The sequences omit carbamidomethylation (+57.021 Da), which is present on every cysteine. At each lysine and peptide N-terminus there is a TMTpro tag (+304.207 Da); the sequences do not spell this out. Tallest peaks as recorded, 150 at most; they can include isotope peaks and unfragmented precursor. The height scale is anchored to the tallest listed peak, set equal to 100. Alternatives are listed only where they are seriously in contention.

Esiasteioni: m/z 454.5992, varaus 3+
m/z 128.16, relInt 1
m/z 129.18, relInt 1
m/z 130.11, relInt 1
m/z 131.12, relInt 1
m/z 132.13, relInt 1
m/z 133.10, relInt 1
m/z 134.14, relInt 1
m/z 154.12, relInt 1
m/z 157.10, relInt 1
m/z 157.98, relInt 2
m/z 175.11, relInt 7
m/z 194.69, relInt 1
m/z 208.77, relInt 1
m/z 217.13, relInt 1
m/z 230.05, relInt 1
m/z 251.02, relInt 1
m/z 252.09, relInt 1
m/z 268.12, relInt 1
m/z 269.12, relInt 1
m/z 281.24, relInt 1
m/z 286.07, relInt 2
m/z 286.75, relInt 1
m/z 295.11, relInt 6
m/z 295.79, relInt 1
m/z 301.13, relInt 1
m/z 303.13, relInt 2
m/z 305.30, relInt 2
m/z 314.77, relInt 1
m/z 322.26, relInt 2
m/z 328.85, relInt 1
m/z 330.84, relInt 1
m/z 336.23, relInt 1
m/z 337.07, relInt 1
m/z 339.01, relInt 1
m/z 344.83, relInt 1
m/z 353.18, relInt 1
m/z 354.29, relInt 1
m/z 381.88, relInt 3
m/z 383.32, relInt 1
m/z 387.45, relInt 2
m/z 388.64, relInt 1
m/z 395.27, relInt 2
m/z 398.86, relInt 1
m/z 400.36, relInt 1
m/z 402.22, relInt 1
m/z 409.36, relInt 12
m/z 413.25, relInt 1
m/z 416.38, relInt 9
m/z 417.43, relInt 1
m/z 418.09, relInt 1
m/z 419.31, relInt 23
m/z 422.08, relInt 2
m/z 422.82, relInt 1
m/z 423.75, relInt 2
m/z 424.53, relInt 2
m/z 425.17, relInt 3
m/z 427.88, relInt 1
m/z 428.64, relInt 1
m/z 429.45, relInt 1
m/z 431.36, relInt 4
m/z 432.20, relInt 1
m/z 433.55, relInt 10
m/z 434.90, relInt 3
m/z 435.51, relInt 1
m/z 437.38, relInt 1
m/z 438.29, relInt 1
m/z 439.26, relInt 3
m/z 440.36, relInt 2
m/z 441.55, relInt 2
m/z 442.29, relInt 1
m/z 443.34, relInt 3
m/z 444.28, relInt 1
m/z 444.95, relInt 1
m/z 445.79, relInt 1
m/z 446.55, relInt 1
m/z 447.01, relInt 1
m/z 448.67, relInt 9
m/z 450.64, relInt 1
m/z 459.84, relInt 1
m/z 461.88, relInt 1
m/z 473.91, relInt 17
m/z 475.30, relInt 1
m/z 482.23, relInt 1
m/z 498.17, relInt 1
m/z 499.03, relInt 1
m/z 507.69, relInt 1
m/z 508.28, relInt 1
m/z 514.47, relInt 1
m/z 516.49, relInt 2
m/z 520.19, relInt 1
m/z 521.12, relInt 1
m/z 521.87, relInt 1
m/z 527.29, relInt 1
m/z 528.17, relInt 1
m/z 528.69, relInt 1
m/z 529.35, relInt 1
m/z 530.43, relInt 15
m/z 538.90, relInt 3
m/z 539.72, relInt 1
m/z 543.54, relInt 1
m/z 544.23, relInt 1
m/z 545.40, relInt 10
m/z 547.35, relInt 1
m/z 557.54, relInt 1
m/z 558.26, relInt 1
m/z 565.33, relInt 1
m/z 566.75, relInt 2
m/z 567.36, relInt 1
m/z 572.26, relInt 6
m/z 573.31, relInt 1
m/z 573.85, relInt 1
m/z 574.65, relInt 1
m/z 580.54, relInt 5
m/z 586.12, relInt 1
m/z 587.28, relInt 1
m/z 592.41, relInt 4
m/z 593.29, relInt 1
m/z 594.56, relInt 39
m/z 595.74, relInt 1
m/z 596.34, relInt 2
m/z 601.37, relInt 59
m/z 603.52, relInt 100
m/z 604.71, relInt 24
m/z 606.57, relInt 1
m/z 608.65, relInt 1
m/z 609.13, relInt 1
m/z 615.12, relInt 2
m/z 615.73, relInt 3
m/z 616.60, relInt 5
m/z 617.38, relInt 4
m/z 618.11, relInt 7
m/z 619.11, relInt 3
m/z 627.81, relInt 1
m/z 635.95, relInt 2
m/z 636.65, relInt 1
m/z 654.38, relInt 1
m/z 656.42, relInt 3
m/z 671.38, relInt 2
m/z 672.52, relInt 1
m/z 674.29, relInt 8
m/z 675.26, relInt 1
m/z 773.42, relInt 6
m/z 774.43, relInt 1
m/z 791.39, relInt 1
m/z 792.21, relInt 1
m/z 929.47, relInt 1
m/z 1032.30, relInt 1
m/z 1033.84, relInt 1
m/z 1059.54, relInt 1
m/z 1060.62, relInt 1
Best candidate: QRVEELQR
Certainty: 0.95
Next best: QRVEEQLR [0.05]
Modified residues: only the fixed ones
Formula: C51[13C]7H101N17[15N]2O18
Calculated mass: 1360.7748 Da
Share of listed intensity explained: 29%
Protein match: Oxysterol-binding protein-related protein 6 (Osbpl6, Q8BXR9)
Protein positions: 898-905
Identified fragments (best match):
- 175.11: y1
- 387.45: y6++
- 409.36: b4++
- 416.38: y3
- 417.43: y3 isotope
- 433.55: b1
- 448.67: parent-H2O+++
- 473.91: b5++
- 530.43: b6++
- 545.40: y4
- 594.56: b7++
- 656.42: y5-H2O
- 671.38: b3-NH3
- 672.52: b3-NH3 isotope
- 674.29: y5
- 675.26: y5 isotope
- 773.42: y6
- 774.43: y6 isotope

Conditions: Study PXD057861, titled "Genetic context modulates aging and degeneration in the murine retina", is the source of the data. Species of origin: Mus musculus. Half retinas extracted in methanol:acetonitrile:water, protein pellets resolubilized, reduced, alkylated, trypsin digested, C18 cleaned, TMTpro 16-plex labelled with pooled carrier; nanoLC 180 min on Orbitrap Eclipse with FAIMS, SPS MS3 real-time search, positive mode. Conditions of this sample: material: retina; mixed conditions: nine mouse strains at 4, 12 and 18 months, both sexes, plus pooled carrier channel. Cleavage enzyme: trypsin. The instrument was Orbitrap Eclipse, and the fragmentation method was CID. The fragment scans are low resolution (about ±0.5 m/z).